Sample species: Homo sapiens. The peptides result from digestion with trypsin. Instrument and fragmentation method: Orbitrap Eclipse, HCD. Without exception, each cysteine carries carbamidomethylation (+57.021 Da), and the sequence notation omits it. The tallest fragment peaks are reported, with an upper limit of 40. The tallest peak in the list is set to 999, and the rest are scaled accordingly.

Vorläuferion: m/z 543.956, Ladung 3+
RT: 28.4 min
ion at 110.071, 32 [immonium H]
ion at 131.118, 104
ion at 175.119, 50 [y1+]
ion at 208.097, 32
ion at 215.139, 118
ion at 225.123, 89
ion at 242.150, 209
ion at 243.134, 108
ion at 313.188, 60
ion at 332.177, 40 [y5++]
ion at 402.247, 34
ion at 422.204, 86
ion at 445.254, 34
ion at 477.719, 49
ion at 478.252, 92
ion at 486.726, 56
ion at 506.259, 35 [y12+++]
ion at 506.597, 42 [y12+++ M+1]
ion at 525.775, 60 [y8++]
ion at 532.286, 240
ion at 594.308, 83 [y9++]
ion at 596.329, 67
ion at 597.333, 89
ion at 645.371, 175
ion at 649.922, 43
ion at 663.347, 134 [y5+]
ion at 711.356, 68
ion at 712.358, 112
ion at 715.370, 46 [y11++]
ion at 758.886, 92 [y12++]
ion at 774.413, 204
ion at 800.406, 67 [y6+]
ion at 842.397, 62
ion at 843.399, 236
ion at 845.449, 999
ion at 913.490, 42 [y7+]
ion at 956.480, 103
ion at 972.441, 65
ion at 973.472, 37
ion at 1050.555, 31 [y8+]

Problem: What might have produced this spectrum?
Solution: LSEIHHLHPEYVR (confident)
Likely also present: LEMDGHLNR (2+), giving 243.134 [b2+]; 402.247 [y3+]; 596.329 [y5+]; 711.356 [y6+]; 842.397 [y7+]